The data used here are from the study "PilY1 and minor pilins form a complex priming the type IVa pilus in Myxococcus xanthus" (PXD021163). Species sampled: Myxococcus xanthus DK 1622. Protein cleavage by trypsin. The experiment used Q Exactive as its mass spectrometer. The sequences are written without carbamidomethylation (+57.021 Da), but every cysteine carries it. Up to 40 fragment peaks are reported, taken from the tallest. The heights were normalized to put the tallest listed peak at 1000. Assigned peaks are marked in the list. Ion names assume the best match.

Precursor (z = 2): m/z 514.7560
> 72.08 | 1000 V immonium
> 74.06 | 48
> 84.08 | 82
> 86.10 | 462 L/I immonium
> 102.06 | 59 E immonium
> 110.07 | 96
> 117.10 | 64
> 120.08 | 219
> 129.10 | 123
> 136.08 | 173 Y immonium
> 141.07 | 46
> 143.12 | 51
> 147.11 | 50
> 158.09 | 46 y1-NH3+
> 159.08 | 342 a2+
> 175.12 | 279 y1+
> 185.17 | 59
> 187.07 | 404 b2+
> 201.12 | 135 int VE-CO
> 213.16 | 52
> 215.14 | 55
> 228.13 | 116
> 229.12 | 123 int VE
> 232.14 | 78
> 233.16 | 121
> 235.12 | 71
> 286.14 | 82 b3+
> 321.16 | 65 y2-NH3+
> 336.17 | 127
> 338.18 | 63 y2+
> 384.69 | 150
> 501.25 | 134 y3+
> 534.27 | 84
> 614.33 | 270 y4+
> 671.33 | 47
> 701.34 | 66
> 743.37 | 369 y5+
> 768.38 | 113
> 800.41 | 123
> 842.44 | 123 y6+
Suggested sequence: DAVELYYR
Estimated confidence: 99%
Theoretical neutral mass: 1027.4975 Da; Error: -0.0 ppm; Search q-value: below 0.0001